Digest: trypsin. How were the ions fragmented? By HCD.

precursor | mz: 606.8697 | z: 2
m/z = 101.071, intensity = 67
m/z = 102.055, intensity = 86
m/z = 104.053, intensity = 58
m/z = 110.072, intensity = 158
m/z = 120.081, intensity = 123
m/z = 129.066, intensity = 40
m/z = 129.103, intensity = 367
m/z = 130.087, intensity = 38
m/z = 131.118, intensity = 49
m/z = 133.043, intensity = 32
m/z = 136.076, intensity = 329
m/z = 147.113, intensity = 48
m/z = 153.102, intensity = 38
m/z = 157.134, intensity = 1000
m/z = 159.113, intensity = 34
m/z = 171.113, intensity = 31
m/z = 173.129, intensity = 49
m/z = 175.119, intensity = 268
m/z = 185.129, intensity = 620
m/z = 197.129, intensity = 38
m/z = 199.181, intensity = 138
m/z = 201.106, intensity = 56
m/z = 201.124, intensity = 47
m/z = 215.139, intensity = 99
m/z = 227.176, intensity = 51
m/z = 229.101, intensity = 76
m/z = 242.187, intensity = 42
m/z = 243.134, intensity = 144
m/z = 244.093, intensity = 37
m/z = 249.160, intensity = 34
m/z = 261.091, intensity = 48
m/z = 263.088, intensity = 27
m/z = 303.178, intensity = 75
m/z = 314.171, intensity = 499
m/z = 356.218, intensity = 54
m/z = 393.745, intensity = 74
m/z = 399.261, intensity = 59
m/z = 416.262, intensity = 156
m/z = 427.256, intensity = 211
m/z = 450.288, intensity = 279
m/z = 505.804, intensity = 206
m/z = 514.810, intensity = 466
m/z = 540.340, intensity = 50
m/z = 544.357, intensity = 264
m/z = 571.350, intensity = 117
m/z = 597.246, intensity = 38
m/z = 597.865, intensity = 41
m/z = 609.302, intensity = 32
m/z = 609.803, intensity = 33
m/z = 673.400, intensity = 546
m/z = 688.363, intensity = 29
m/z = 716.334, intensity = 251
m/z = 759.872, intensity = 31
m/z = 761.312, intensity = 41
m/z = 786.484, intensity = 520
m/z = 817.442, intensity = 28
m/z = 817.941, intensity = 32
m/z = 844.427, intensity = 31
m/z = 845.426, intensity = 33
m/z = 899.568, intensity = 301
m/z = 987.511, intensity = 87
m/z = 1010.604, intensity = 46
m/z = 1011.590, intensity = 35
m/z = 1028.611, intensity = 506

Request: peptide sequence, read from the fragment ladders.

Precursor neutral mass is 1211.725 Da (m/z 606.8697, charge state 2+).

y series, read from the C-terminus, beginning at water plus a proton (19.018):
y1 175.119: +156.101 = R
y2 303.178: +128.059 = Q
y3 416.262: +113.084 = L/I
y4 544.357: +128.095 = K
y5 673.400: +129.043 = E
y6 786.484: +113.084 = L/I
y7 899.568: +113.084 = L/I
y8 1028.611: +129.043 = E
Last y ion to MH+: 184.12 = maybe A + L/I; order not shown

Take a proton (1.007) as the start and read the b series from the N-terminus:
b2 185.129: +184.122 = maybe A + L/I; order not shown
b3 314.171: +129.042 = E
b4 427.256: +113.085 = L/I
b5 540.340: +113.084 = L/I

Combined: [184.122 Da]ELLEKLQR. These steps give only the mass of each gap. L stands for leucine or isoleucine, which have the same mass.

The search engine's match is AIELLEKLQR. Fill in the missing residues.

AI weighs 184.121, for the gap of 184.122.
Calculated mass 1211.724 Da; observed 1211.725 Da.

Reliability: confident, 99%
Fragment assignments: 157.134: a2 | 185.129: b2 | 673.400: y5 | 786.484: y6 | 1028.611: y8 | 314.171: b3 | 514.810: y8(2+) | 899.568: y7 | 450.288: y7(2+) | 175.119: y1 | 544.357: y4 | 427.256: b4 | 505.804: y8-18(2+) | 416.262: y3 | 243.134: internal IE | 199.181: internal LL-28 | 571.350: y9(2+) | 215.139: internal IE-28 | 102.055: imm(E) | 303.178: y2 | 393.745: y6(2+) | 101.071: imm(Q) | 399.261: a4 | 356.218: internal IEL | 227.176: internal LL | 540.340: b5 | 1010.604: y8-18 | 242.187: internal KL | 597.865: precursor-18(2+) | 1011.590: y8-17